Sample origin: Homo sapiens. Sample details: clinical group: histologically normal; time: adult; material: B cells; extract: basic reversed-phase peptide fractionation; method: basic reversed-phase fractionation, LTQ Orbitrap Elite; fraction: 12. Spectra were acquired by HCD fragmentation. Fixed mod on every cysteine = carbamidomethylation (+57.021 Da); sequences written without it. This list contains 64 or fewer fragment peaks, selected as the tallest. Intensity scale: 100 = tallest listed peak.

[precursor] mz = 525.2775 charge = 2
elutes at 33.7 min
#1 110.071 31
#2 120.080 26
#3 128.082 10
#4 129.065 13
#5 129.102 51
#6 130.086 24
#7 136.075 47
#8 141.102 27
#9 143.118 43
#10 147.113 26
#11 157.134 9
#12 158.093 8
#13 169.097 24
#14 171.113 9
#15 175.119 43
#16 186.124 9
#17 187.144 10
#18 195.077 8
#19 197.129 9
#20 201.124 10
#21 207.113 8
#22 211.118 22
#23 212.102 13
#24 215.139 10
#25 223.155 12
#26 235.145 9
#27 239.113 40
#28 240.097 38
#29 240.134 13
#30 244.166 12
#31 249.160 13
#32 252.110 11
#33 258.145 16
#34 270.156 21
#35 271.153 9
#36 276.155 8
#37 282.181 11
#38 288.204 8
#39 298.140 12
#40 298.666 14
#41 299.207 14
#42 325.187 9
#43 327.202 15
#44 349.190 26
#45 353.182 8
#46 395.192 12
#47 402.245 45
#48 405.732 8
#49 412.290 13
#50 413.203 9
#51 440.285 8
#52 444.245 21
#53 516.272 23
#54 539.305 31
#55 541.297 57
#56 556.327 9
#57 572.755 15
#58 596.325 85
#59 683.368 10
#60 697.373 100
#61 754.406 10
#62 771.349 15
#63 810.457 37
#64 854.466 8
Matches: {"(pyro)-QQITGHGGLR": 0.99}
Mods: cyclisation to pyroglutamate on the N-terminus; Molecular formula: C44H72N16O14; Theoretical neutral mass: 1048.5414 Da; Matched intensity: 48%; Backbone bonds with an ion: 7 of 9
Ions assigned: y7 697.373; y6 596.325; y4 402.245; internal GL-CO 143.118; y1 175.119; b2 240.097; y8 810.457; H immonium 110.071; y5 539.305; y7 2+ 349.190; parent-H2O 2+ 516.272; y5 2+ 270.156; y6 2+ 298.666; a2 212.102; internal GHG 252.110; internal IT 215.139; internal IT-CO 187.144; internal GL 171.113; internal IT-H2O 197.129; a3 325.187; y1-NH3 158.093; y8 2+ 405.732; y2 288.204; b3 353.182